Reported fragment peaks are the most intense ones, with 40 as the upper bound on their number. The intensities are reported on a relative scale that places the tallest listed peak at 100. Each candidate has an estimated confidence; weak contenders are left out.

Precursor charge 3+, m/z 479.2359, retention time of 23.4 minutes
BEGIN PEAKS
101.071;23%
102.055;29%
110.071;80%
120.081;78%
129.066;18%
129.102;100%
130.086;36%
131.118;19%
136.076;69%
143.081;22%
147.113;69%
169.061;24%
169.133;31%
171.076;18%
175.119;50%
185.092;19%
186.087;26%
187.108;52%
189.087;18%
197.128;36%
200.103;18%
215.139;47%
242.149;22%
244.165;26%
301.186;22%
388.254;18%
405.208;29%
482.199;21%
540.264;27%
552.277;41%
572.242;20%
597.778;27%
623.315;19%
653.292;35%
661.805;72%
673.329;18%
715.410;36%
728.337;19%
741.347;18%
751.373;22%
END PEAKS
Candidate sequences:
  IQDRGDQAFTER (99%)
Mods: none | Theoretical neutral mass: 1434.6852 Da | Precursor mass error: +0.5 ppm | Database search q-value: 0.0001 | Observed mass: 1434.686 Da
Fragment annotation:
175.119	y(1)
405.208	y(3)
552.277	y(4)
623.315	y(5)
751.373	y(6)
540.264	y(9)++
597.778	y(10)++
661.805	y(11)++
242.149	b(2)
653.292	y(11)-NH3++
101.071	imm(Q)
102.055	imm(E)
120.081	imm(F)

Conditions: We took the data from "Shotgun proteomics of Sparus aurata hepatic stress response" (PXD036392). Species: Sparus aurata. Recorded for this sample: material: liver; trial: net handling; time: 45 days. Cleavage enzyme: trypsin. Instrument | Q Exactive.